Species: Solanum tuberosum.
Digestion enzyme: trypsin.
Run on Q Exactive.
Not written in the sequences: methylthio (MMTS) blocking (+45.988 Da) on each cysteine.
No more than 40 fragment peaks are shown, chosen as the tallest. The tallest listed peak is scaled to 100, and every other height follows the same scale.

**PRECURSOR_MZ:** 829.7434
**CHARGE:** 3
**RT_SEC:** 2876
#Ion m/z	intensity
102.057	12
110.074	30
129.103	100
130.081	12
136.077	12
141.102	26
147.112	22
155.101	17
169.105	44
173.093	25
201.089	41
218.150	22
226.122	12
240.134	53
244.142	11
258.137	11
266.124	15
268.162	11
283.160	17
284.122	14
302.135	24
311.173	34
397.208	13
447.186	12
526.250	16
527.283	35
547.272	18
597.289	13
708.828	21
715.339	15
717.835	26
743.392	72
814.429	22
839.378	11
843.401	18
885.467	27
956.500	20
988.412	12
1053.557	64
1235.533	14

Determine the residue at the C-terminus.
It is lysine (K).

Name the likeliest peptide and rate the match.
AETYLHQYGGDKAPAAAPVAEEAK
Confidence in the match: very strong
Alternatives: none close

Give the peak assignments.
y1-H2O: 129.103
y7: 743.392
y11: 1053.557
int(APA): 240.134
b2: 201.089
y11²⁺: 527.283
int(APAA): 311.173
imm H: 110.074
y9: 885.467
b13²⁺: 717.835
a2: 173.093
b3: 302.135
y8: 814.429
y1: 147.112
y2: 218.150
b13-H2O²⁺: 708.828
y10: 956.500
y5: 547.272
b7: 843.401
int(PVAEE): 526.250
b6: 715.339
int(HQ): 266.124
b3-H2O: 284.122
b11: 1235.533
int(PVAE): 397.208
int(PVAEEA): 597.289
imm E: 102.057
imm Y: 136.077
b4-H2O: 447.186

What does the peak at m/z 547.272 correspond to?
Ion: y5. m/z: 547.272. Corresponds to the last 5 residues (AEEAK), charge 1+.